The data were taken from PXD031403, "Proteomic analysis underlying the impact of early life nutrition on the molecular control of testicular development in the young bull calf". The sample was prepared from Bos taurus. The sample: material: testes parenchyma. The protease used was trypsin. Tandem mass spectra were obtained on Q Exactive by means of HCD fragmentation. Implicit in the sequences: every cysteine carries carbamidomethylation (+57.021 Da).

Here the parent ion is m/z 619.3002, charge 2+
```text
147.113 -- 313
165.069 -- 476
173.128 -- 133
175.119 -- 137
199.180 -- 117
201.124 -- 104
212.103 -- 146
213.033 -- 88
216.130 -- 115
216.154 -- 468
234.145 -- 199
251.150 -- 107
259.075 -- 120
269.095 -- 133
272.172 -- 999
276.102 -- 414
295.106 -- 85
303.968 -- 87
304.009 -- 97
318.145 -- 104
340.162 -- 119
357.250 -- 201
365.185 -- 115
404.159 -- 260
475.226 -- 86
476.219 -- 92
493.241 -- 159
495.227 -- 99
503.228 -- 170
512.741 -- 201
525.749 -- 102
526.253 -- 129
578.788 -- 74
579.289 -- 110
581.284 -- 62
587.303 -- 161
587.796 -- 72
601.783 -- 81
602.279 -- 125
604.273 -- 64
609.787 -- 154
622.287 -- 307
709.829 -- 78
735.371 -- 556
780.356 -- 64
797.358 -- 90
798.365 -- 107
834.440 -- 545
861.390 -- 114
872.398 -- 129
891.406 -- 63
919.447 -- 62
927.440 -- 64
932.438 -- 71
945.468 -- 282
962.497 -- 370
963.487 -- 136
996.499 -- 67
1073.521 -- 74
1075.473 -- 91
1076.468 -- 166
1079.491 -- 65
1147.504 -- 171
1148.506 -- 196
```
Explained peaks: 147.113 (y1+), 234.145 (y2+), 365.185 (y3+), 493.241 (y4+), 622.287 (y5+), 735.371 (y6+), 834.440 (y7+), 962.497 (y8+), 276.102 (b2+), 404.159 (b3+), 503.228 (b4+), 476.219 (y4-NH3+), 604.273 (y5-H2O+), 945.468 (y8-NH3+), 1073.521 (y9-NH3+), 212.103 (b2-CH4SO+), 259.075 (b2-NH3+), 340.162 (b3-CH4SO+), 587.303 (parent-CH4SO++)
Matches: {"M(+15.99)QQVLEQMSK": "99%"}
Monoisotopic mass: 1236.5842 Da
Bond coverage: 8 of 9
Taxon: Bos taurus
Measured neutral mass: 1236.586 Da
Stretches of unproven order: M1-Q2